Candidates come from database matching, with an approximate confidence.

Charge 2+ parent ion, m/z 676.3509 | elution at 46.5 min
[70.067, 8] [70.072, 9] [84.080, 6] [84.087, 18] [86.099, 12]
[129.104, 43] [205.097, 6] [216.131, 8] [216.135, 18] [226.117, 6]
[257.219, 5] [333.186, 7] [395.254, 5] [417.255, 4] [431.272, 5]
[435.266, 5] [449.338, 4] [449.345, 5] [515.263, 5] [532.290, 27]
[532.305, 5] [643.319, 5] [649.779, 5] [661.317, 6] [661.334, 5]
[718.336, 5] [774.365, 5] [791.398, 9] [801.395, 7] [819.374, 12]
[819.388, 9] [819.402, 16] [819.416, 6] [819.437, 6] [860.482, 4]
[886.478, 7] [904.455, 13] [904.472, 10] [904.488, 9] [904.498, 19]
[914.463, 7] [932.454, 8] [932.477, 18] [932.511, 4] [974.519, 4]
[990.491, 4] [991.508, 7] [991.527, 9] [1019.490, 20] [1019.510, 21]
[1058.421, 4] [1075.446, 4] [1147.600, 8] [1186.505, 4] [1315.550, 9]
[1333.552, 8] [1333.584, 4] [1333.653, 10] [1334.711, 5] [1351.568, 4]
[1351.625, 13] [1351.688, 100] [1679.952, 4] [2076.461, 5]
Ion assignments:
  1351.69 precursor
  532.29 b4
  1019.51 b9
  932.48 b8
  819.40 b7
  86.10 imm L/I
  904.49 a8
  791.40 a7
  1147.60 b10
  801.40 b7-H2O
  914.46 b8-H2O
  333.19 y2
  84.08 imm K-NH3
  205.10 y1
  643.32 b5-H2O
  515.26 b4-NH3
  661.33 b5
  718.34 b6
  417.26 b3
Best candidate: RLFDEGTISKW (99%)
Modified residues: none
Mass error: -4.4 ppm
Intensity explained: 42%
Bonds covered: 8 of 10
Protein: Nucleotidyltransferase MB21D2 (MB21D2, Q8IYB1)
Measured neutral mass: 1350.687 Da
Stretches of unproven order: R1-F3

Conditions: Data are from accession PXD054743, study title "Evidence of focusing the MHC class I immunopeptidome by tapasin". Sample organism: Homo sapiens. Sample conditions: strain: LCL 721.220; material: B-lymphoblast cell line; genotype: HLA-B*44:02 with tapasin; extract: MHC class I immunoaffinity purified peptides, acid eluted; fraction: 3. The peptides were analyzed without enzymatic digestion. Spectra from TripleTOF 5600.